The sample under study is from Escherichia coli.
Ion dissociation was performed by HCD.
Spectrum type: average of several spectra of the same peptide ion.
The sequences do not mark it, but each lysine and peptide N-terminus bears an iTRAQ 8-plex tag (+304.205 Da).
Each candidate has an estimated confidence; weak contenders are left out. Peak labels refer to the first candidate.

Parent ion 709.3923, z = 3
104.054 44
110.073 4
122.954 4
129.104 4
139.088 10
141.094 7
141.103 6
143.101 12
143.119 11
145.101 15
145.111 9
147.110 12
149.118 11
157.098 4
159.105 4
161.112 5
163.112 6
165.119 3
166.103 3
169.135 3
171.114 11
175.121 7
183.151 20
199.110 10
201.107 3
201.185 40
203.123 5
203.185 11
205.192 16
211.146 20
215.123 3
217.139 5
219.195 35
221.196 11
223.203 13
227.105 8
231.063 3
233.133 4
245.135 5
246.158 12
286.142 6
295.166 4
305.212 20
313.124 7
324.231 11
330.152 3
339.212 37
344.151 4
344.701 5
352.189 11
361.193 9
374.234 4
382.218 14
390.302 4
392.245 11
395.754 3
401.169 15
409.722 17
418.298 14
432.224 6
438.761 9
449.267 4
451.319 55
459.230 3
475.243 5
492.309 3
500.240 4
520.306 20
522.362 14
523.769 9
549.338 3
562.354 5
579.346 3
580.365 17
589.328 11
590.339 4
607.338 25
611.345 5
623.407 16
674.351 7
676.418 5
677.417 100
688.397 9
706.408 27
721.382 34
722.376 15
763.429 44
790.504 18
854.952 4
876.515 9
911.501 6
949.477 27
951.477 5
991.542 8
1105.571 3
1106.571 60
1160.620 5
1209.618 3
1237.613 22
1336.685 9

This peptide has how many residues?
The peptide is 15 residues long.

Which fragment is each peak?
451.319,y1
580.365,y2
677.417,y3
339.212,y3(2+)
790.504,y4
395.754,y4(2+)
392.245,b1
449.267,b2
520.306,b3
607.338,b4
706.408,b5
763.429,b6
876.515,b7
991.542,b8
1106.571,b9
1237.613,b10
1336.685,b11
562.354,y2-H2O
589.328,b4-H2O
688.397,b5-H2O
492.309,a3
579.346,a4
1209.618,a10
129.104,int(VG-CO)
143.119,int(GI-CO)
157.098,int(VG)
171.114,int(GI)
183.151,int(IP-CO)
199.110,int(PE-CO)
211.146,int(IP)
227.105,int(PE)
231.063,int(DD)
286.142,int(GID)
344.151,int(IDD)
401.169,int(GIDD)
459.230,int(DMVI)
104.054,imm M
305.212,intact tag
590.339,b4-H2O isotope

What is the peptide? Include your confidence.
1. SGASVGIDDMVIPEK 0.99